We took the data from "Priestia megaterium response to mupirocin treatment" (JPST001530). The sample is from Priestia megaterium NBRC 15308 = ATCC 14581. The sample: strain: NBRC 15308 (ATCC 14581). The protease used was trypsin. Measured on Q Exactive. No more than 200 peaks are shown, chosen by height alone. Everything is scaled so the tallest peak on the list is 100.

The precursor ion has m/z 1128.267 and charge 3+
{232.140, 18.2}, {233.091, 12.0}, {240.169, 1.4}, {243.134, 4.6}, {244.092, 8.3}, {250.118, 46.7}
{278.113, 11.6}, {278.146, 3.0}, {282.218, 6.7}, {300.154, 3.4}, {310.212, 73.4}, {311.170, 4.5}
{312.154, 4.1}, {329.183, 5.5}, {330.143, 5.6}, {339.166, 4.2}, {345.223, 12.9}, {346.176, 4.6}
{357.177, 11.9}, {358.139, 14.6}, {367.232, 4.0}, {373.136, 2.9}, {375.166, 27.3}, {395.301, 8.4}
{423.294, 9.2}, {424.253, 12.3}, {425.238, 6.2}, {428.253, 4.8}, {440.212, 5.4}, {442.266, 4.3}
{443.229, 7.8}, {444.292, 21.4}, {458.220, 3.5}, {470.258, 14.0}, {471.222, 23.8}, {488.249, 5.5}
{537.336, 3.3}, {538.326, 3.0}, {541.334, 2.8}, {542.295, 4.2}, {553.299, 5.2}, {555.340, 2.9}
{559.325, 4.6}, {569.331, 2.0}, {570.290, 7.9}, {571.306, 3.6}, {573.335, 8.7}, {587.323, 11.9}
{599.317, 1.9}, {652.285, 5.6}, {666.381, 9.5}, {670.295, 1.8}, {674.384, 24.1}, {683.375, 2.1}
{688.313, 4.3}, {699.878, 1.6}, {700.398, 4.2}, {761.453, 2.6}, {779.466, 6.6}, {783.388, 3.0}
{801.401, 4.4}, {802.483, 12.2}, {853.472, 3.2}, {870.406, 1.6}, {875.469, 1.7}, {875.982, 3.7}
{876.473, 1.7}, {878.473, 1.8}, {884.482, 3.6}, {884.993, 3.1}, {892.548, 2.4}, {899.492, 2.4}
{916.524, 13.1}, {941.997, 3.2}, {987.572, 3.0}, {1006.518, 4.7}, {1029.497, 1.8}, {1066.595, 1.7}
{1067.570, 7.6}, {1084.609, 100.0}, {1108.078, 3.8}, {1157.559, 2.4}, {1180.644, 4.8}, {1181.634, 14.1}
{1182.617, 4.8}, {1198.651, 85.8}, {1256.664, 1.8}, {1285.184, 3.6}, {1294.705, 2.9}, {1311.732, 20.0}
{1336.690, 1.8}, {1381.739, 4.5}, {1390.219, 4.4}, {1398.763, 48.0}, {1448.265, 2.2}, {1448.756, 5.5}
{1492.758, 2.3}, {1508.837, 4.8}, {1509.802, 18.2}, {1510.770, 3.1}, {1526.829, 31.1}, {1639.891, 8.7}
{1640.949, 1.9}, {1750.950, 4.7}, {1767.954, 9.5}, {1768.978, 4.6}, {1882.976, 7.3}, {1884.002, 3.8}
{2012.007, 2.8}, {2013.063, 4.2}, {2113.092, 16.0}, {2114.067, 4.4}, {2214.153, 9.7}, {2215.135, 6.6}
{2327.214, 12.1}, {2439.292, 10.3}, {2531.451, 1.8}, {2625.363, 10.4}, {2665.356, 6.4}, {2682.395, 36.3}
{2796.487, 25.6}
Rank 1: NYPLVIGGELITTEDQIQSINPANKTEVIGR
Confidence: 99%
Modifications: none; Chemical formula: C148H244N40O50; Monoisotopic mass: 3381.7780 Da; Protein: 1-pyrroline-5-carboxylate dehydrogenase (pruA, A0A0B6AV39); Position in protein: 43-73; Observed mass: 3381.779 Da
Peaks accounted for:
| m/z | ion |
|---|---|
| 1084.61 | y10 |
| 1198.65 | y11 |
| 310.21 | int(PLV) |
| 1398.76 | y13 |
| 250.12 | a2 |
| 1526.83 | y14 |
| 375.17 | b3 |
| 2796.49 | y26 |
| 674.38 | y6 |
| 471.22 | b4-NH3 |
| 444.29 | y4 |
| 1311.73 | y12 |
| 1509.80 | y14-NH3 |
| 232.14 | y2 |
| 2113.09 | y19 |
| 358.14 | b3-NH3 |
| 1181.63 | y11-NH3 |
| 916.52 | y8 |
| 345.22 | y3 |
| 802.48 | y7 |
| 2327.21 | y21 |
| 587.32 | b5 |
| 357.18 | int(DQI) |
| 278.11 | b2 |
| 2214.15 | y20 |
| 1767.95 | y16 |
| 423.29 | int(PLVI) |
| 1639.89 | y15 |
| 573.34 | y5 |
| 244.09 | int(DQ) |
| 570.29 | b5-NH3 |
| 1067.57 | y10-NH3 |
| 1882.98 | y17 |
| 2665.36 | y25-H2O |
| 329.18 | y6-NH3^2 |
| 1448.76 | y27^2 M+1 |
| 488.25 | b4 |
| 1180.64 | y11-H2O |
| 1508.84 | y14-H2O |
| 1006.52 | y18^2 |
| 1750.95 | y16-NH3 |
| 559.33 | a5 |
| 243.13 | int(EL) |
| 1381.74 | y13-NH3 |
| 1390.22 | y26-NH3^2 |
| 442.27 | int(IQSI) |
| 700.40 | b6 |
| 875.98 | y16-NH3^2 |
| 1285.18 | y23^2 |
| 884.48 | y16^2 |
| 300.15 | int(GEL) |
| 537.34 | int(PLVIGG) |
| 942.00 | y17^2 |
| 1510.77 | b28-H2O^2 |
| 987.57 | y9 |
| 373.14 | int(EDQ) |
| 1294.71 | y12-NH3 |
| 2012.01 | y18 |
| 899.49 | y8-NH3 |
| 1448.27 | y27^2 |
| 683.38 | b6-NH3 |
| 1066.60 | y10-H2O |
| 875.47 | y16-H2O^2 |
| 699.88 | y13^2 |